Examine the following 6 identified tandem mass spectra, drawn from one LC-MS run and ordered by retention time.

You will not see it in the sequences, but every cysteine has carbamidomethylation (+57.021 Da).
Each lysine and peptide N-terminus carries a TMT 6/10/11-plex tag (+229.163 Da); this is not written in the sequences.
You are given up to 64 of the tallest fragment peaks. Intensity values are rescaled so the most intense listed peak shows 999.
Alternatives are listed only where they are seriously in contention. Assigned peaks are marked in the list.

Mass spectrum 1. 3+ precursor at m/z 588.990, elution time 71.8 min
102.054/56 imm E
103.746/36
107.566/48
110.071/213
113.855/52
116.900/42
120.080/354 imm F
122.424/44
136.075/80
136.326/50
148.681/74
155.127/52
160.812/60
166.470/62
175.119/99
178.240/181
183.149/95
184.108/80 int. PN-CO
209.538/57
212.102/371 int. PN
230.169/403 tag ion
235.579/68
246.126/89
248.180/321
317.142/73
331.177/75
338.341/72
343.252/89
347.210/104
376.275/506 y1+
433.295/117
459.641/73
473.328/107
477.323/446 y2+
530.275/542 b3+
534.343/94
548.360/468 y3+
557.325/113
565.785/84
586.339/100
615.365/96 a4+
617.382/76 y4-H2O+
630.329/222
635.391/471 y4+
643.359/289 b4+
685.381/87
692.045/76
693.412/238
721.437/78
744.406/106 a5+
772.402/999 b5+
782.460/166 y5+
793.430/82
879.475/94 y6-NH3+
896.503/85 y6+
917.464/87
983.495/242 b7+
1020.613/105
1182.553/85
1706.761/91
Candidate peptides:
1. GNEIEPNFSATK 99%
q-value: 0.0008
Taxon: Felis catus
Measured neutral mass: 1763.948 Da

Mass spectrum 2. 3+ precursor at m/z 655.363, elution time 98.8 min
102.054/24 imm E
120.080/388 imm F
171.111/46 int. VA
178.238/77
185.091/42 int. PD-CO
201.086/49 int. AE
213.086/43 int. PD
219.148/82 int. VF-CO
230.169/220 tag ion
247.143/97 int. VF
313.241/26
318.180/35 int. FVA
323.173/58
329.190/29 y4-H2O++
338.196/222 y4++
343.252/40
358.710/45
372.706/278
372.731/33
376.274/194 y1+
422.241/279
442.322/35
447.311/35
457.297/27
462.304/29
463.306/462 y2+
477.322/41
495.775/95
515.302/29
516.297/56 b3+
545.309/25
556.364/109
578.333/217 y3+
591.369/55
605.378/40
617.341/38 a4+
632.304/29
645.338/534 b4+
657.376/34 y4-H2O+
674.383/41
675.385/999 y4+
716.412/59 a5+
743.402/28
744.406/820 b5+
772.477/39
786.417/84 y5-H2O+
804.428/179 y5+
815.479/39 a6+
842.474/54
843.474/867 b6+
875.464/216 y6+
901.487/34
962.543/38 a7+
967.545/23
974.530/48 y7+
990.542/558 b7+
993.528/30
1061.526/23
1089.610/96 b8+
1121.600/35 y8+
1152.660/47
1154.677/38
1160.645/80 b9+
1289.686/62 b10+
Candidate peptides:
1. TGQEVVFVAEPDSK 99%
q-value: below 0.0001
Taxon: Felis catus
Measured neutral mass: 1963.067 Da

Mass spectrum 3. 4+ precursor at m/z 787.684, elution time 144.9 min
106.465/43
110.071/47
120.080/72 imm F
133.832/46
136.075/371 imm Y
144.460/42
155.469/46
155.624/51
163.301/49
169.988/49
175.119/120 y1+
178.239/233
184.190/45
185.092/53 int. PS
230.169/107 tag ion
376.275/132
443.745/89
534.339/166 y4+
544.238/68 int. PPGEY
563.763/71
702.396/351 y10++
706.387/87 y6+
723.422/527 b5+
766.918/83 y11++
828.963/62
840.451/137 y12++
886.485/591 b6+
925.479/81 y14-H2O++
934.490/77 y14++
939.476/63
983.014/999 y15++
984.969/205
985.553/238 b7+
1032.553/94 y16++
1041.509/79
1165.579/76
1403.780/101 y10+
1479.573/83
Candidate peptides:
1. LPPGEYVVVPSTFEPNKEGDFVLR 99%
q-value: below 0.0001
Taxon: Felis catus
Measured neutral mass: 3146.707 Da

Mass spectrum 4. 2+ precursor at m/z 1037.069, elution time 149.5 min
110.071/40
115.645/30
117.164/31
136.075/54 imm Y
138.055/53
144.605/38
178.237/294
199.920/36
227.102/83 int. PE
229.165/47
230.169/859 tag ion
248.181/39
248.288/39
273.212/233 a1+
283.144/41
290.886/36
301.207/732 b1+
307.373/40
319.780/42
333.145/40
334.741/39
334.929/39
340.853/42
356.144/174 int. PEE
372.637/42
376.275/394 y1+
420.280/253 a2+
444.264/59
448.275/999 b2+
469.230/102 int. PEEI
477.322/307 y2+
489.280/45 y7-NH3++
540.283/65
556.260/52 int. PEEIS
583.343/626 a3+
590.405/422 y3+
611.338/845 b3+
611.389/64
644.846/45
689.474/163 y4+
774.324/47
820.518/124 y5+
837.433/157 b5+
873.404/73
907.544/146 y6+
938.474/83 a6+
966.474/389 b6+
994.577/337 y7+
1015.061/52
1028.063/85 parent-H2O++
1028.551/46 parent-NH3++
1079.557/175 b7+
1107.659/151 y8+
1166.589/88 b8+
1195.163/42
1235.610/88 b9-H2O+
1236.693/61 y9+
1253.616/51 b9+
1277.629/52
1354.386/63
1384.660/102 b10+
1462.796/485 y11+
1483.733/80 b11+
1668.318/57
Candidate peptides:
1. AFYPEEISSMVLTK 99%
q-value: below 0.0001
Measured neutral mass: 2072.123 Da

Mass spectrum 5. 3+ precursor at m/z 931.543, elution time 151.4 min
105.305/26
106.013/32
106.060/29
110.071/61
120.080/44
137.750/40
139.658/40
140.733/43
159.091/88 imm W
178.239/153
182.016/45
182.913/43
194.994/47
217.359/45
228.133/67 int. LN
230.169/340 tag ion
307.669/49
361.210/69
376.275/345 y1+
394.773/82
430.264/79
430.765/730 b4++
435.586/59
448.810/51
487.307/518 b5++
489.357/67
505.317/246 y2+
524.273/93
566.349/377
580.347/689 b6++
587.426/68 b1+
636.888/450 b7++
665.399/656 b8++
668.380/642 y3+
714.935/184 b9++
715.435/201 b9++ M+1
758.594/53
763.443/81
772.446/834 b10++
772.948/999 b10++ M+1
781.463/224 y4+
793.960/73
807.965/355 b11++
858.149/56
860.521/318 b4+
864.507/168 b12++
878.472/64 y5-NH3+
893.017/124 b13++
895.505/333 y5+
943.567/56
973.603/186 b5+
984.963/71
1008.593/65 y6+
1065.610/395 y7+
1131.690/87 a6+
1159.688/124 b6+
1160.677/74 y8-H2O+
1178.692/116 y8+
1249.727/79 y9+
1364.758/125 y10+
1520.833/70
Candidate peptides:
1. KGTDLWLGVDALGLNIYEK 99%
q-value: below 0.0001
Taxon: Felis catus
Measured neutral mass: 2791.607 Da

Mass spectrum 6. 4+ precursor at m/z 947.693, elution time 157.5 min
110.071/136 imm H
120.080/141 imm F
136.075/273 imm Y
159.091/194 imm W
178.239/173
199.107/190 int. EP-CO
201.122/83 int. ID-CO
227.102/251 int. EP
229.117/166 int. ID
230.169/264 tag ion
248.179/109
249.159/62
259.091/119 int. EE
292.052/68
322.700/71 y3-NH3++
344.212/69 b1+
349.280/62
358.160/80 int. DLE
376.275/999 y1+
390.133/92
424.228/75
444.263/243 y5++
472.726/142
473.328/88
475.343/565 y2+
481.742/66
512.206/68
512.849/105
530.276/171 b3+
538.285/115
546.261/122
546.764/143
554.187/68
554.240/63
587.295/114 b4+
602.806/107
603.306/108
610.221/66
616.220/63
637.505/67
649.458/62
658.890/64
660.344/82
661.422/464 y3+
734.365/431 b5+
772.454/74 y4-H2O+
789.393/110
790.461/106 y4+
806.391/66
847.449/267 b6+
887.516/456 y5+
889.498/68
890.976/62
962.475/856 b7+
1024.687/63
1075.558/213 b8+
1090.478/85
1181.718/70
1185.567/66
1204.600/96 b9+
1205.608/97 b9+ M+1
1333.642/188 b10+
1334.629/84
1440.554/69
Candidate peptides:
1. NADGFIDLEEYIGDMYSHDGNADEPEWVK 99%
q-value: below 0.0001
Taxon: Felis catus
Measured neutral mass: 3786.743 Da

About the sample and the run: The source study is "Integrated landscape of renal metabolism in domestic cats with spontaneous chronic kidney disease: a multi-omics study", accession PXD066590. Sample species: Felis catus. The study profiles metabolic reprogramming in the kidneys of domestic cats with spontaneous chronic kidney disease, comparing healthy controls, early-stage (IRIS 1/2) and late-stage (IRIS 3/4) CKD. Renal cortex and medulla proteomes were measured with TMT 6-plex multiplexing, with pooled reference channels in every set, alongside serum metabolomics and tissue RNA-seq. Conditions of this sample: material: kidney cortex. Proteins were cut into peptides with trypsin. The measurements were made on Orbitrap Fusion Lumos.